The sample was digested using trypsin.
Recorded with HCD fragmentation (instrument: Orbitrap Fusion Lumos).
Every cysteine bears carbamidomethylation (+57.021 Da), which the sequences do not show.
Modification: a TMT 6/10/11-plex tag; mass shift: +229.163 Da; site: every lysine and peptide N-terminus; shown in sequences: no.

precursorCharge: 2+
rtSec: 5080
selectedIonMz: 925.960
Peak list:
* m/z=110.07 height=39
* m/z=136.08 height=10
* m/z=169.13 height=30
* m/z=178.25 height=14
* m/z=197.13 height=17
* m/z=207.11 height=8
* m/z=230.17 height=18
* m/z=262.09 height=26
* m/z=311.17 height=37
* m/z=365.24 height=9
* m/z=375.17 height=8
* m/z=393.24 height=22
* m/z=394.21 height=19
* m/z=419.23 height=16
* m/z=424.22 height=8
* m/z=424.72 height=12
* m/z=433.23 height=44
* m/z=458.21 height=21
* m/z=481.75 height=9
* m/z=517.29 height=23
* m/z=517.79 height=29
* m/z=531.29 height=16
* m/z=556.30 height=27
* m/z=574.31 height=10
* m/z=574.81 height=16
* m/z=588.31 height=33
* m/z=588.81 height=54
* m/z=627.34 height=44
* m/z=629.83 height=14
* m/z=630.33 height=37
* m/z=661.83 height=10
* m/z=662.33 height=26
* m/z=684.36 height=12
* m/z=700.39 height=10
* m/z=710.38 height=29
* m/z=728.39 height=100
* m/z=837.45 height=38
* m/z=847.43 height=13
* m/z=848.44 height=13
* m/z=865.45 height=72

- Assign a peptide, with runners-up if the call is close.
  YYATHPVNM[+15.9949]IYAY, 99%

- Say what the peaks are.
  {"110.07": "immonium H", "136.08": "immonium Y", "169.13": "internal PV-CO", "197.13": "internal PV", "230.17": "whole tag", "262.09": "internal NM[+15.9949]", "311.17": "internal PVN", "365.24": "a1", "375.17": "internal NM[+15.9949]I", "393.24": "b1", "458.21": "internal PVNM[+15.9949]", "481.75": "b6++", "531.29": "b7++", "556.30": "b2", "588.31": "b8++", "627.34": "b3", "661.83": "b9++", "700.39": "a4", "710.38": "b4-H2O", "728.39": "b4", "837.45": "a5", "847.43": "b5-H2O", "848.44": "b5-H2O M+1", "865.45": "b5"}

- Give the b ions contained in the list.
  b1, b2, b3, b4, b5, b6, b7, b8 and b9.

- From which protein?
  Alanine--glyoxylate transaminase (Dhaf_4850, B8G0A9), residues 243 to 255.